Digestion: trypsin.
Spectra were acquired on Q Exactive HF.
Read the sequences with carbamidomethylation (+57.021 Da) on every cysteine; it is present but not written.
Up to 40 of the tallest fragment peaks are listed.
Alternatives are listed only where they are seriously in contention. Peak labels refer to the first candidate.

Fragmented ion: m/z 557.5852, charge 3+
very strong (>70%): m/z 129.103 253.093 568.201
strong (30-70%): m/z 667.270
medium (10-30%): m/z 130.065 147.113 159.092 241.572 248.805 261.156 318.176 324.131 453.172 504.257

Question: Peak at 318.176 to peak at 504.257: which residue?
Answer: The gap comes to 186.081. The residue that fits is tryptophan (W), residue mass 186.079.

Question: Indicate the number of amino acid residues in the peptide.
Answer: The peptide is 15 residues long.

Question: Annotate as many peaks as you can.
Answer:
147.113: y1 +K
261.156: y2 +N
318.176: y3 +G
504.257: y4 +W
253.093: b2 +DH
324.131: b3 +A
453.172: b4 +E
568.201: b5 +D
667.270: b6 +V
129.103: y1-H2O
159.092: W immonium

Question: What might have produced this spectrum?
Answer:
- DHAEDVQAATEWGNK, probability 99%

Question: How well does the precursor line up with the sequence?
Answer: The expected m/z is 557.5850, making the error +0.3 ppm.

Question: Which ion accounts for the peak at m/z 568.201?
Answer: The ion b5 accounts for m/z 568.201: the first 5 residues (DHAED), charge 1+.